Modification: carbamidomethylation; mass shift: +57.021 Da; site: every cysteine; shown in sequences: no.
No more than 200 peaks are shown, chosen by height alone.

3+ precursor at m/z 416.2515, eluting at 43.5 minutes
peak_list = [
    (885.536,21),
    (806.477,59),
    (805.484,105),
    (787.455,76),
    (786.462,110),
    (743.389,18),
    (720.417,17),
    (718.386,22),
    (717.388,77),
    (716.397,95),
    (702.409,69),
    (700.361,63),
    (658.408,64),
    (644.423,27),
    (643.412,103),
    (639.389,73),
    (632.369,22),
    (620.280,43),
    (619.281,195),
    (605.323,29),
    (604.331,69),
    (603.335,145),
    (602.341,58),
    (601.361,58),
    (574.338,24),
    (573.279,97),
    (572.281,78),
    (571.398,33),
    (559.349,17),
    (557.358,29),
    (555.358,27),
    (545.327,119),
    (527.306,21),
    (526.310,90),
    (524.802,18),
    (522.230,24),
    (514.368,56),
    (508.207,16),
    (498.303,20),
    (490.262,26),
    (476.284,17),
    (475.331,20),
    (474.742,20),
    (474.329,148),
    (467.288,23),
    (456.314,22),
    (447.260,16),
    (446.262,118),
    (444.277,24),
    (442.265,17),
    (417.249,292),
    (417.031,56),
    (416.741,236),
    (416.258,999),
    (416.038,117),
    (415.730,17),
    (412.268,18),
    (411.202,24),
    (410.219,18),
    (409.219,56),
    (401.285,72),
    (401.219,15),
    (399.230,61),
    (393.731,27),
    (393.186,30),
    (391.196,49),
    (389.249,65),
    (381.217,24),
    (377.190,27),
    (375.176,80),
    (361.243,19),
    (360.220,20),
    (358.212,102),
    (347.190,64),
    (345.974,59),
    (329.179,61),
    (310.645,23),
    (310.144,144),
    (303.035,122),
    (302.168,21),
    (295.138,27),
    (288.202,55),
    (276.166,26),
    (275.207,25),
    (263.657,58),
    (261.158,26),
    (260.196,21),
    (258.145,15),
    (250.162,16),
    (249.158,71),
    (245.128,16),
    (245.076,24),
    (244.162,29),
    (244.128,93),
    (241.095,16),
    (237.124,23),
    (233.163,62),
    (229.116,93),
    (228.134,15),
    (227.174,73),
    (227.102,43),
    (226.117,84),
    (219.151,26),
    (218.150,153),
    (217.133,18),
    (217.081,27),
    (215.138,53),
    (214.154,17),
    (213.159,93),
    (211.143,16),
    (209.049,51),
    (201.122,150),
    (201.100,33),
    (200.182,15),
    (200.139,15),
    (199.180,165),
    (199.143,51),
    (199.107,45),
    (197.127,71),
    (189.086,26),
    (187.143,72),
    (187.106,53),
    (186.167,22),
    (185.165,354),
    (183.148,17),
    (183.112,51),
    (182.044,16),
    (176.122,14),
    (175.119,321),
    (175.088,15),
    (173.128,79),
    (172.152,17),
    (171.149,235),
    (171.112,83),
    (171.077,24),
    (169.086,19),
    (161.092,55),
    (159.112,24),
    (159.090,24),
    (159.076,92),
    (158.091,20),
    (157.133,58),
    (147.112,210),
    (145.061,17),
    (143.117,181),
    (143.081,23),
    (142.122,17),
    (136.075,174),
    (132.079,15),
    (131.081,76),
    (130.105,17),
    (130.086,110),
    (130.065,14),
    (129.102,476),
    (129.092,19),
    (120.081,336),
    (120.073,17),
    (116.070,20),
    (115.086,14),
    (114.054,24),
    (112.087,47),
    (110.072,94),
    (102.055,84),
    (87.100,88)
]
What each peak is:
mz,ion
129.102,y1-H2O
120.081,immonium F
171.149,a2
147.112,y1
218.150,y2
201.122,y2-NH3
545.327,y5
446.262,y4
130.086,y1-NH3
805.484,y7
102.055,immonium E
787.455,y7-H2O
702.409,b6
347.190,y3
658.408,y6
329.179,y3-H2O
199.143,b2
391.196,internal DKF
219.151,y2 M+1
490.262,internal VDKF
574.338,y10^2+
467.288,y8^2+
527.306,y5-H2O
524.802,y9^2+
442.265,b4
130.105,y1-H2O M+1
172.152,a2 M+1
200.139,y2-H2O
Peptide: VVDKFIVVEAK, 99%
Modifications: none | Calculated mass: 1245.7333 Da | Precursor error: -0.5 ppm | Share of listed intensity explained: 24% | Backbone bonds with an ion: 10 of 10 | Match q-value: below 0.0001 | Order not shown by the fragments: none
Likely interfering peptide: TGNSVFLHITR, 3+, precursor 415.56. Ions: b2 159.076, y1 175.119, y2 276.166, y3 389.249, y4 526.310, y5 639.389, y6 786.462

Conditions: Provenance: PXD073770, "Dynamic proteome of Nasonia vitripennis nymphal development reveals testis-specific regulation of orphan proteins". The biological material was derived from Nasonia vitripennis. Enzyme: trypsin. Instrument | Q Exactive HF.